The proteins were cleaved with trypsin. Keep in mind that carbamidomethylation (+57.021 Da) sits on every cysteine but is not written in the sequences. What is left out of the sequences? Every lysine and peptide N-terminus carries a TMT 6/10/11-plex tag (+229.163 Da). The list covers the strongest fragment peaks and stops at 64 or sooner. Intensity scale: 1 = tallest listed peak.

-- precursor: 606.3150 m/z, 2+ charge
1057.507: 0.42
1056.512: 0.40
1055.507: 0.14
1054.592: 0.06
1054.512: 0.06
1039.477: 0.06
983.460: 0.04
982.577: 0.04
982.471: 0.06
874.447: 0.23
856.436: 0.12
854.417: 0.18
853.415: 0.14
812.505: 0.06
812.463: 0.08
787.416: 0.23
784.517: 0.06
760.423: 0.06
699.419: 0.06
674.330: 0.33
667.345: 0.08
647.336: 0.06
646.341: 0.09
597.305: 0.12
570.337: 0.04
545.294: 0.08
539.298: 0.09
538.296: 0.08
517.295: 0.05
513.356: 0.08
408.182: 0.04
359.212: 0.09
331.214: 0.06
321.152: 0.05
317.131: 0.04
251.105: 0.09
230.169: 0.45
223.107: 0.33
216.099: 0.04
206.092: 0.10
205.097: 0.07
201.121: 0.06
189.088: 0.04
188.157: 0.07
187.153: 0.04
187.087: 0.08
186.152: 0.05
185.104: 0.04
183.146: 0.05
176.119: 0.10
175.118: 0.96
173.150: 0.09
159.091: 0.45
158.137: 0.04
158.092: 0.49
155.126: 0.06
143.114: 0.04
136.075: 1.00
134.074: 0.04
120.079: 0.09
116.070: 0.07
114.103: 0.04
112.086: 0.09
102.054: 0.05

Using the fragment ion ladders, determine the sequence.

Precursor m/z 606.3150, charge 2+, neutral mass 1210.615 Da.

y series, C-terminal end first, starting from the mass of water plus a proton (19.018):
y1 175.118: +156.100 = R
y ion 538.296: +363.178 = unidentified residues
y ion 667.345: +129.049 = E
y ion 853.415: +186.070 = W
MH+ - last y ion: 358.21 = E with the terminal +229.16

b ladder (N-terminus first), start = proton (1.007):
b1 359.212: +358.205 = E with the terminal +229.16
b2 545.294: +186.082 = W
b3 674.330: +129.036 = E
b4 787.416: +113.086 = L/I
b5 874.447: +87.031 = S
From the final b ion to the whole peptide (MH+ minus water): 319.17 = a gap that could be R + Y

Given the precursor mass, the b ion at 874.447 and the y ion at 175.118 break bonds that are 163.07 apart: Y

Peptide matched to the spectrum: EWELSYR, computed mass 1210.619 Da. Telling L from I takes more than these masses.

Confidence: 99%
Interpreted peaks: [(136.075, "Imm-Y"), (175.118, "y1"), (158.092, "y1-NH3"), (230.169, "whole tag"), (159.091, "Imm-W"), (674.330, "b3"), (787.416, "b4"), (874.447, "b5"), (853.415, "y6"), (856.436, "b5-H2O"), (597.305, "precursor-H2O++"), (176.119, "y1 iso1"), (359.212, "b1"), (646.341, "a3"), (112.086, "Imm-R-NH3"), (545.294, "b2"), (538.296, "y4"), (667.345, "y5"), (201.121, "int(LS)"), (331.214, "a1"), (517.295, "a2"), (102.054, "Imm-E"), (321.152, "y2-NH3"), (408.182, "y3-NH3")]